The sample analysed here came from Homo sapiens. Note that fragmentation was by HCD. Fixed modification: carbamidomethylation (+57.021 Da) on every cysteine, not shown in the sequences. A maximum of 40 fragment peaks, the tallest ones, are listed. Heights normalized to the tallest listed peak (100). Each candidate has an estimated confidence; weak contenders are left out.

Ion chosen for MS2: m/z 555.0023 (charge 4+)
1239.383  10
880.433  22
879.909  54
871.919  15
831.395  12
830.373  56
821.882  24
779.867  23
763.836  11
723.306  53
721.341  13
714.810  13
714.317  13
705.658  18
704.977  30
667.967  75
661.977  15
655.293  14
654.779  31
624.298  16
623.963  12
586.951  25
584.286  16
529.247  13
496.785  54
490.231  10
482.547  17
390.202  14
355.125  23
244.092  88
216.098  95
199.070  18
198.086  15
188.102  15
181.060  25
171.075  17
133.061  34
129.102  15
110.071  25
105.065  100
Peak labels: 110.071 is H immonium; 133.061 is y1; 188.102 is a2; 198.086 is b2-H2O; 199.070 is b2-NH3; 216.098 is b2; 244.092 is y2-H2O; 390.202 is y3; 482.547 is y12+++; 490.231 is b9-NH3++; 584.286 is y5; 586.951 is y15+++; 654.779 is y11++; 667.967 is y17+++; 714.317 is y12-H2O++; 714.810 is y12-NH3++; 721.341 is y6; 723.306 is y12++; 779.867 is y13++; 830.373 is y14++; 879.909 is y15++
Proposed peptide: SQN[+0.9840]QVTIHSQDQEHGHKEN 50%; SQNQ[+0.9840]VTIHSQDQEHGHKEN 35%; SQNQVTIHSQDQEHGHKEN isolated at M+1 10%
From protein: Semenogelin-2 (SEMG2, Q02383)